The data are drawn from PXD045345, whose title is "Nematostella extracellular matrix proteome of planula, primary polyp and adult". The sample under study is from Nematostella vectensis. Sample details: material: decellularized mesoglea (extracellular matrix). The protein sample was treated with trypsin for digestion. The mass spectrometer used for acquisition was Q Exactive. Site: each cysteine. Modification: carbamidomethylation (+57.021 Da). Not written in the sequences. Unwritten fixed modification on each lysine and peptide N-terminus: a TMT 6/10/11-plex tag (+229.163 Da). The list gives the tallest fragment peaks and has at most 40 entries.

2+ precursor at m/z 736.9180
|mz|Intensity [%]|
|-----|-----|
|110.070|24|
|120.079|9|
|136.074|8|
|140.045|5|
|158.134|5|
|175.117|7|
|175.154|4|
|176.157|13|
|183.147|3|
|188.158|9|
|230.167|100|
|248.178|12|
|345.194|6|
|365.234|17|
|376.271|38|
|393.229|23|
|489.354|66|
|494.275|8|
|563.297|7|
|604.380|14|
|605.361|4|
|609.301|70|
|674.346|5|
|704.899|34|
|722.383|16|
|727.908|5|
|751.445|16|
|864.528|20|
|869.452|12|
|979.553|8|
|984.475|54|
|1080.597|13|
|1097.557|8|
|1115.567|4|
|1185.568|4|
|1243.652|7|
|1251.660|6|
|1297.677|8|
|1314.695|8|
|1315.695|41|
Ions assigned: 376.27 [y1], 489.35 [y2], 604.38 [y3], 751.45 [y4], 864.53 [y5], 979.55 [y6], 1080.60 [y7], 393.23 [b1], 494.28 [b2], 609.30 [b3], 722.38 [b4], 869.45 [b5], 984.48 [b6], 1097.56 [b7], 365.23 [a1], 727.91 [prec-H2O++], 120.08 [imm. F], 136.07 [imm. Y], 230.17 [tag ion]
Putative peptide: YTDIFDIK
Confidence in the match: 99%
Molecular formula: C64[13C]8H111N11[15N]2O19; Theoretical neutral mass: 1471.8328 Da; Mass error: -7.7 ppm; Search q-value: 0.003; Protein match: Clathrin heavy chain (NEMVEDRAFT_v1g163153, A7RVC0); Position in protein: 631-638; Organism: Nematostella vectensis; Measured neutral mass: 1471.821 Da